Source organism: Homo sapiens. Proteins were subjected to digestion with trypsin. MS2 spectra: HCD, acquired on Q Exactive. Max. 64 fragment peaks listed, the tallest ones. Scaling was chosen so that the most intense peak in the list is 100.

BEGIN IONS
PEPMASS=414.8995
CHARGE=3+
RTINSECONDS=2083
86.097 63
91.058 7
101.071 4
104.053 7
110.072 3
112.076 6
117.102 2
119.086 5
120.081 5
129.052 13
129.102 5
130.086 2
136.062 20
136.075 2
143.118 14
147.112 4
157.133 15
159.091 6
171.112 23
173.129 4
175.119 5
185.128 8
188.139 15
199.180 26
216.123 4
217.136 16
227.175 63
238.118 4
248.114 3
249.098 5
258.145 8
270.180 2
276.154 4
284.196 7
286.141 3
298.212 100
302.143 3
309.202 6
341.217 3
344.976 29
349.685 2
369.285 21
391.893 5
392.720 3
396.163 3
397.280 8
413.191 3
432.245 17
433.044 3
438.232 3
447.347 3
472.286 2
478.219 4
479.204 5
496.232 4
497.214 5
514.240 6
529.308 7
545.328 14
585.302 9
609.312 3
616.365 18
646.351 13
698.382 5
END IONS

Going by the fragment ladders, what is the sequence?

From precursor m/z 414.8995 and charge 3+, the neutral mass comes to 1241.677 Da.

y ions: C-terminus first, starting mass water plus a proton (19.018):
y1 147.112: +128.094 = K
y2 276.154: +129.042 = E
y ion 432.245: +156.091 = possibly R, or G + V
y ion 545.328: +113.083 = L/I
y ion 616.365: +71.037 = A
Step from the final y ion to the whole peptide (MH+): 626.32 = a gap, not read here

b-ion series, N-terminus onward, starting at 1.007 (a proton):
b ion 413.191: +412.184 = a gap, not read here
b ion 514.240: +101.049 = T

Joining the ladders at b 514.240 and y 616.365: 113.09 = L/I

Combined: (412.184 Da)TLAL(156.091 Da)EK. These steps give only the mass of each gap. Each L may be isoleucine.

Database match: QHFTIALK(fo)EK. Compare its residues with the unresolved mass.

Gap 412.184 -> QHF (412.186)
Gap 156.091 -> K(fo) (156.090)
Its calculated mass is 1241.677 Da, and the precursor gives 1241.677.

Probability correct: 0.90
Peaks accounted for: y1 at 147.112 | y2 at 276.154 | y3 at 432.245 | y4 at 545.328 | y5 at 616.365 | b3 at 413.191 | b4 at 514.240 | b6²⁺ at 349.685 | y1-H2O at 129.102 | y1-NH3 at 130.086 | y2-H2O at 258.145 | b2-H2O at 248.114 | b2-NH3 at 249.098 | b3-NH3 at 396.163 | b4-H2O at 496.232 | b4-NH3 at 497.214 | b5-H2O at 609.312 | a1 at 101.071 | internal IAL at 298.212 | internal ALK(fo) at 341.217 | L/I immonium at 86.097 | H immonium at 110.072 | F immonium at 120.081